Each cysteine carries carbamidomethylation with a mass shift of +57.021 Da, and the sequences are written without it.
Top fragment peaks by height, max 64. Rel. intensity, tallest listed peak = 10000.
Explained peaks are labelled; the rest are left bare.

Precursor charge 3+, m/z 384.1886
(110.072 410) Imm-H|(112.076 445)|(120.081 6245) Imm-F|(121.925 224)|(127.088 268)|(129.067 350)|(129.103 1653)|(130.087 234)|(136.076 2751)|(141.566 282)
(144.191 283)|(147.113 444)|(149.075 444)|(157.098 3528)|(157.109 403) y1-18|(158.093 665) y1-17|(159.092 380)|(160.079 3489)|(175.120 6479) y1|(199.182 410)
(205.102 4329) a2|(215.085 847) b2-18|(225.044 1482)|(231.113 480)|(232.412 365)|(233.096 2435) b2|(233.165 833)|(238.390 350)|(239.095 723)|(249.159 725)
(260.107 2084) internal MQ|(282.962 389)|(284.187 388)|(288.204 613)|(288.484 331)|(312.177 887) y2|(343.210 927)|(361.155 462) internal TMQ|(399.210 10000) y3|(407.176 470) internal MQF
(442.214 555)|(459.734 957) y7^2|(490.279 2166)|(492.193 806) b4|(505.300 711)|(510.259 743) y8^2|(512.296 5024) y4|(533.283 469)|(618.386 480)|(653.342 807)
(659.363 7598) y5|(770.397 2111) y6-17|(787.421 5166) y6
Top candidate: MTMQFISHR
Chance of being right: 99%
Error: +1.4 ppm
Share of listed intensity explained: 68%
Source protein: GTP-binding protein Rit1 (RIT1, Q92963)
Organism: Homo sapiens
Neutral mass: 1149.544 Da
Residues whose order the peaks leave open: none

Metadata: Sample species: Homo sapiens. Which fragmentation method? HCD.